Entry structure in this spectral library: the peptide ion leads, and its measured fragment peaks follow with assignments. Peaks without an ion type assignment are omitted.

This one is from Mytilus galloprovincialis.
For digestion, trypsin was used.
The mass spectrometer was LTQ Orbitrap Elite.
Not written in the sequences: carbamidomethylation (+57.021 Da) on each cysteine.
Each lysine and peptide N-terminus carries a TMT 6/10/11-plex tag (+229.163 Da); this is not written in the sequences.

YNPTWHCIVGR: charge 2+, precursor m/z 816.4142
110.069:361 immonium H
158.091:43 y1-NH3
175.117:155 y1
215.112:54 y2-NH3
230.168:999 cleaved tag
232.138:50 y2
331.206:78 y3
365.235:185 a1
393.230:244 b1
411.177:63 internal HCI
444.288:55 y4
479.277:81 a2
484.170:66 internal WHC
507.272:279 b2
510.244:87 internal HCIV
604.319:149 b3
677.373:52 a4
682.269:76 internal PTWHC
687.358:50 b4-H2O
705.371:329 b4
724.346:91 y6-NH3
741.378:145 y6
891.453:136 b5
927.452:111 y7
1125.559:183 y9
1239.587:68 y10
1301.626:50 b8
Confidence in the match: 0.99

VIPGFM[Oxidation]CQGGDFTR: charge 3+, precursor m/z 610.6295
101.070:81 immonium Q
120.080:825 immonium F
133.042:116 immonium C(cam)
158.091:60 y1-NH3
175.117:313 y1
230.168:999 cleaved tag
259.138:100 y2-NH3
276.164:70 y2
301.241:155 a1
329.236:439 b1
423.231:171 y3
442.319:672 b2
539.366:65 b3
568.399:74 a4
595.279:93 y5
596.392:926 b4
652.301:409 y6
715.462:200 a5
743.459:280 b5
763.329:143 y7-NH3
780.350:159 y7
940.382:195 y8
Confidence in the match: 0.99